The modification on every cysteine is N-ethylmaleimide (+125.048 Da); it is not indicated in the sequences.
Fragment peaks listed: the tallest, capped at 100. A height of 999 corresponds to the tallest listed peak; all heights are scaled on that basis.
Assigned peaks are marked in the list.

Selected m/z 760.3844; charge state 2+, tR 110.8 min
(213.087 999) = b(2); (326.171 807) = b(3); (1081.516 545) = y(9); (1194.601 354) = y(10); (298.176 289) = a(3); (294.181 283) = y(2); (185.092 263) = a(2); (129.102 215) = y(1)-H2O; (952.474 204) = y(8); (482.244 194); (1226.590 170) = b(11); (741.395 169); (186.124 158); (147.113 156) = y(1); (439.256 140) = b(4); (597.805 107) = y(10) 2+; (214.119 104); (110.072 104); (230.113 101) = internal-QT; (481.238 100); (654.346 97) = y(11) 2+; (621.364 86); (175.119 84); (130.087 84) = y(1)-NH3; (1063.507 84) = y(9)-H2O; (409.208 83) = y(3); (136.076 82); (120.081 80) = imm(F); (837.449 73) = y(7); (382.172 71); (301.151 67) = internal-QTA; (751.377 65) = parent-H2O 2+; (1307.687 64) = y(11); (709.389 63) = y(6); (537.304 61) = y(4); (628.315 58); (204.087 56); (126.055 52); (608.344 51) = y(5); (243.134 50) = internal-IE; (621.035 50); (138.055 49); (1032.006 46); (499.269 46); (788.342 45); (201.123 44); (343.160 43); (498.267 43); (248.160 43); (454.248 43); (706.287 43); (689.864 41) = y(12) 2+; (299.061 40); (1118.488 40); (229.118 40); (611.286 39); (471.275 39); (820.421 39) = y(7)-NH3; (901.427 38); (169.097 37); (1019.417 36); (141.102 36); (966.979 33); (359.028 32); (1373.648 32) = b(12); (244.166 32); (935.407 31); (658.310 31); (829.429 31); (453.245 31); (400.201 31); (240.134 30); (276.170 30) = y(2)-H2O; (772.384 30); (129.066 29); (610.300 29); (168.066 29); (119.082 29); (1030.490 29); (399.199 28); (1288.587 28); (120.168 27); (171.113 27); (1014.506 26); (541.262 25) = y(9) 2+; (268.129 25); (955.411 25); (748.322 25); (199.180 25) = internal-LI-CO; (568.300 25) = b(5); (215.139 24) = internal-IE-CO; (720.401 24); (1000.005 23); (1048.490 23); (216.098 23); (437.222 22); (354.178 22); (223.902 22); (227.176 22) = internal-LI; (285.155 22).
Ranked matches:
1. [Delta:H(2)C(2)]-DALIEDQTAKDFK: 0.85
Modified residues: an acetaldehyde adduct on the N-terminus
Matched intensity: 66%
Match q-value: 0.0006
From protein: Fatty acid synthase (FASN1, B7Z001)
Position in protein: 2006-2018
Organism: Drosophila melanogaster

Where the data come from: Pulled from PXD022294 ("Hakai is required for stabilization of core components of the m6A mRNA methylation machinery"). The analysed material came from Drosophila melanogaster. Sample conditions: strain: S2R+; material: cells; genotype: control knockdown (lacZ dsRNA). The peptides result from digestion with trypsin. The measurements used Q Exactive Plus as the mass spectrometer and HCD for fragmentation.